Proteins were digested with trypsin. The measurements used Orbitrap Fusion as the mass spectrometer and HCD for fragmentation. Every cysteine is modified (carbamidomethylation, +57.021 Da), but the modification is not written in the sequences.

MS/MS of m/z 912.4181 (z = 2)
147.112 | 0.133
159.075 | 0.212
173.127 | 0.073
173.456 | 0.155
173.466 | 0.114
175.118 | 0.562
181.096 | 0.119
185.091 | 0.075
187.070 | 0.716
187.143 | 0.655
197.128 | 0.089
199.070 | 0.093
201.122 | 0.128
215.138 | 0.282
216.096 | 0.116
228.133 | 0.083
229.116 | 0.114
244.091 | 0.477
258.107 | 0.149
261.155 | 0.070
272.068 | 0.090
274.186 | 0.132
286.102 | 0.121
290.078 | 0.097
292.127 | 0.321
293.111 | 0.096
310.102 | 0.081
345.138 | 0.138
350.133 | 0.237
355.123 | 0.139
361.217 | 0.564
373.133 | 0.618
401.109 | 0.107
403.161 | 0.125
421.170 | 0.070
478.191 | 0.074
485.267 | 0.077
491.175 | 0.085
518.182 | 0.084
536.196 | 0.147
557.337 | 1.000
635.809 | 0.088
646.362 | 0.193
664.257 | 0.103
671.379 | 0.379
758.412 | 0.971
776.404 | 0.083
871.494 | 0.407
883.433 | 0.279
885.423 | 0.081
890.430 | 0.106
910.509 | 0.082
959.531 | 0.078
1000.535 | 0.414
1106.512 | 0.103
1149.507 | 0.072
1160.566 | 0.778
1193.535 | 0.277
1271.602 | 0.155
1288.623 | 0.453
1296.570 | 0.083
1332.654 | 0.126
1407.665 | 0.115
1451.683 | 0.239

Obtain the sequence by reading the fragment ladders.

Precursor m/z = 912.4181, charge = 2+, neutral mass = 1822.822 Da.

Stepping through the y ions from the C-terminus, beginning from water plus a proton (19.018):
y1 175.118: +156.100 = R
y2 274.186: +99.068 = V
y3 361.217: +87.031 = S
y5 557.337: +196.120 = a gap that may be P + V (this step gives no order)
y6 671.379: +114.042 = N
y7 758.412: +87.033 = S
y8 871.494: +113.082 = L/I
y9 1000.535: +129.041 = E
y10 1160.566: +160.031 = C(+57.02)
y11 1288.623: +128.057 = Q
y12 1451.683: +163.060 = Y
Whole peptide (MH+) minus the last y ion: 372.15 = tentatively W + W

Starting from a proton (1.007), the b series reads from the N-terminus:
b(n) 187.070: +186.063 = a gap that may be W, or A + D, or E + G (this step gives no order)
b(n) 244.091: +57.021 = G
b(n) 373.133: +129.042 = E
b(n) 536.196: +163.063 = Y
b(n) 664.257: +128.061 = Q

Result: (186.063 Da)GEYQCELSN(196.120 Da)SVR, incomplete where a mass is shown. Any L could be I.

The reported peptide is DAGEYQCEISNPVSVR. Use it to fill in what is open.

DA weighs 186.064, for the gap of 186.063.
PV weighs 196.121, for the gap of 196.120.
Total: 1822.816 Da calculated, 1822.822 Da from the precursor.

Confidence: 0.99
Ions assigned: a2 at 159.075, IS-CO internal at 173.127, y1 at 175.118, b2 at 187.070, PV internal at 197.128, IS internal at 201.122, a3 at 216.096, b3 at 244.091, AGE internal at 258.107, CE-H2O internal at 272.068, y2 at 274.186, CE internal at 290.078, YQ internal at 292.127, EY internal at 293.111, a4 at 345.138, GEY internal at 350.133, b4-H2O at 355.123, y3 at 361.217, b4 at 373.133, CEI internal at 403.161, EYQ internal at 421.170, GEYQ internal at 478.191, b5-H2O at 518.182, b5 at 536.196, y5 at 557.337, y11-H2O^2 at 635.809, b6 at 664.257, y6 at 671.379, y7 at 758.412, y8 at 871.494, y9 at 1000.535, y10 at 1160.566, y11-NH3 at 1271.602, y11 at 1288.623, y12 at 1451.683